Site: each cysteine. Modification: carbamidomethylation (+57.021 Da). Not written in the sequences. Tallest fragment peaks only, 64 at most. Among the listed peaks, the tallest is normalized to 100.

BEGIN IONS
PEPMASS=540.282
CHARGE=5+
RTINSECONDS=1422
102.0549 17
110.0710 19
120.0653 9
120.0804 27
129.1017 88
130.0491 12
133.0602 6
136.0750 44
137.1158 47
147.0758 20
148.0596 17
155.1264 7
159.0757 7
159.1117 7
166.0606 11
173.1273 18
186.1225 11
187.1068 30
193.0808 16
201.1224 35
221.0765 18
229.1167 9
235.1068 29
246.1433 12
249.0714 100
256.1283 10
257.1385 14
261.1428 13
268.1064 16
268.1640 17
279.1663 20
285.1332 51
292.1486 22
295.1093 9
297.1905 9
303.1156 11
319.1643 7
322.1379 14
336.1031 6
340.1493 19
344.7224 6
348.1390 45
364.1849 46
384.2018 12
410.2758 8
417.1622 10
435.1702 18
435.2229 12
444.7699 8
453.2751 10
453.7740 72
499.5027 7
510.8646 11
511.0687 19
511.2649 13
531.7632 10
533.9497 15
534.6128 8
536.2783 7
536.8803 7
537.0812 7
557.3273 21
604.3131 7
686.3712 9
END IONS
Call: FHVEEEGKGKDASGNKVKAEPAKIE
Reliability: fairly high, 90%
Modified residues: none; Chemical formula: C117H189N33O40; Calculated mass: 2696.3770 Da; Share of listed intensity explained: 23%; Source protein: Phosphoglycerate kinase 1 (PGK1, P00558); Protein positions: 124-148; Neutral mass: 2696.374 Da
Peak identities: 285.1332 is b2; 120.0804 is immonium F; 557.3273 is y5; 279.1663 is y5²⁺; 110.0710 is immonium H; 511.0687 is y24⁵⁺ iso1; 148.0596 is y1; 102.0549 is immonium E; 257.1385 is a2; 511.2649 is y24⁵⁺ iso2; 261.1428 is y2; 130.0491 is y1-H2O; 384.2018 is b3; 510.8646 is y24⁵⁺; 686.3712 is y6; 536.8803 is precursor-NH3⁵⁺; 537.0812 is precursor-NH3⁵⁺ iso1

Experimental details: Source species: Homo sapiens. Experimental condition: material: cell lysate; method: SILAC, Q Exactive; silac pair: MCF-10A vs MCF-7. The fragmentation method was HCD.